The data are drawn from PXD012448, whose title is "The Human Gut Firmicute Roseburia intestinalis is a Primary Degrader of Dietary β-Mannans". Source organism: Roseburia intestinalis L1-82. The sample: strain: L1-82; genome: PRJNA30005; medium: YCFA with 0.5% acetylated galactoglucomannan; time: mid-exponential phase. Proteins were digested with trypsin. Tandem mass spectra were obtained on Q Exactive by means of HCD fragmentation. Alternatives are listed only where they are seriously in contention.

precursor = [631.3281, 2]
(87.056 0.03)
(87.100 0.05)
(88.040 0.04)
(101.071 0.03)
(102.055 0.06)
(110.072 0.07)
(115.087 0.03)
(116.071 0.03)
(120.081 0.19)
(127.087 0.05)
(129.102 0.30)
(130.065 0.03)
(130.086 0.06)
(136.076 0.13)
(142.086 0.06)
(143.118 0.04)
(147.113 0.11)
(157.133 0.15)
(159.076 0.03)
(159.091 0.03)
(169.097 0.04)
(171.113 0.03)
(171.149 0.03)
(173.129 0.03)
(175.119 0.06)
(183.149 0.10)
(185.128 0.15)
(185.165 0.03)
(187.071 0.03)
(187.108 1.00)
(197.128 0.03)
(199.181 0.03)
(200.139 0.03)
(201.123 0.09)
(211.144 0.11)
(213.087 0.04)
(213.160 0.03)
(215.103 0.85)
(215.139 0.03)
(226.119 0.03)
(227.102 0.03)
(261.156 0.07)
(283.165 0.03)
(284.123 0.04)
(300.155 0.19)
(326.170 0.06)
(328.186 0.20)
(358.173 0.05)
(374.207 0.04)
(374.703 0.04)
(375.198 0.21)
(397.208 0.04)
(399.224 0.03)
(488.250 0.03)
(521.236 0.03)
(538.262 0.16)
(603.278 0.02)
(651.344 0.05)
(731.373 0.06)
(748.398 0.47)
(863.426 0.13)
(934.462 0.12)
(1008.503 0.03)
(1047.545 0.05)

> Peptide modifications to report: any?
No, nothing to report.

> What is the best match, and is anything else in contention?
  DVLADPLYNNK: 99%

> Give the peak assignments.
87.056: Imm-N
88.040: a1
129.102: y1-H2O
130.086: y1-NH3
136.076: Imm-Y
147.113: y1
157.133: internal LA-CO
159.076: internal AD-CO
183.149: internal PL-CO
185.128: internal LA
185.165: internal VL-CO
187.071: internal AD
187.108: a2
211.144: internal PL
213.087: internal DP
213.160: internal VL
215.103: b2
261.156: y2
284.123: internal ADP
300.155: internal LAD
326.170: internal DPL
328.186: b3
358.173: y3-NH3
374.207: internal PLY
374.703: y6(2+)
375.198: y3
397.208: internal LADP
399.224: b4
488.250: internal PLYN
521.236: y4-NH3
538.262: y4
651.344: y5
731.373: y6-NH3
748.398: y6
863.426: y7
934.462: y8
1047.545: y9

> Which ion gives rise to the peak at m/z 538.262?
Identity of m/z 538.262: y4 - the last 4 residues (YNNK), charge 1+.

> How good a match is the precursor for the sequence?
Error +5.3 ppm vs. calculated m/z 631.3248.

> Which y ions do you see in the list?
y1, y2, y3, y4, y5, y6, y7, y8 and y9.